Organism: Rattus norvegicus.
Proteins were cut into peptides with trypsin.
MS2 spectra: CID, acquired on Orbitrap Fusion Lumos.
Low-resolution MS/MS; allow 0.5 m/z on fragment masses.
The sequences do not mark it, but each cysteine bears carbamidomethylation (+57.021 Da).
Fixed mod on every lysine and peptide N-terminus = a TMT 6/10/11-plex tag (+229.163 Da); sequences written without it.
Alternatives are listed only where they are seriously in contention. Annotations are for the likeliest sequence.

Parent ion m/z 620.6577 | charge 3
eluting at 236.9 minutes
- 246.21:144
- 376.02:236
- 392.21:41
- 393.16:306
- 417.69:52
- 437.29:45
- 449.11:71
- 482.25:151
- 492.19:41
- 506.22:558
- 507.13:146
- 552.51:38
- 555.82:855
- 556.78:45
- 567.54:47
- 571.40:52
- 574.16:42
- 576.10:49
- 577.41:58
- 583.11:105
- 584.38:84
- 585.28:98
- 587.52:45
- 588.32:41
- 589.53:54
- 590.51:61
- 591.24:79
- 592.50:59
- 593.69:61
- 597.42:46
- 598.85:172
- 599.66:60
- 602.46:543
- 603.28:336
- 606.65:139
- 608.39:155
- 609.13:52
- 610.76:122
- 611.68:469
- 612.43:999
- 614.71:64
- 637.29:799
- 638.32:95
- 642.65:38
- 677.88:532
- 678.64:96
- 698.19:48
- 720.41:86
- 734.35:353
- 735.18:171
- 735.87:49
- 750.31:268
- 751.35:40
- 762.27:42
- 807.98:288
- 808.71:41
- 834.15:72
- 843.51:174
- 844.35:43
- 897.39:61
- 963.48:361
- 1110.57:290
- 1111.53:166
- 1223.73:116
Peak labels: 637.29 y5, 750.31 y6, 376.02 y6(2+), 677.88 y11(2+), 506.22 b2, 1110.57 b7, 555.82 b7(2+), 1223.73 b8, 612.43 b8(2+), 720.41 b10(2+), 843.51 b12(2+), 507.13 b2 iso1, 638.32 y5 iso1, 751.35 y6 iso1
Potential peptides: {"LYRSM(ox)TLLN(deam)TMDR": 0.50, "LYR(cit)SM(ox)TLLNTMDR": 0.35}
Same sequence; the site is what is uncertain.
From protein: 2-oxoisovalerate dehydrogenase subunit alpha, mitochondrial (Bckdha, P11960)
Species: Rattus norvegicus
Measured neutral mass: 1858.951 Da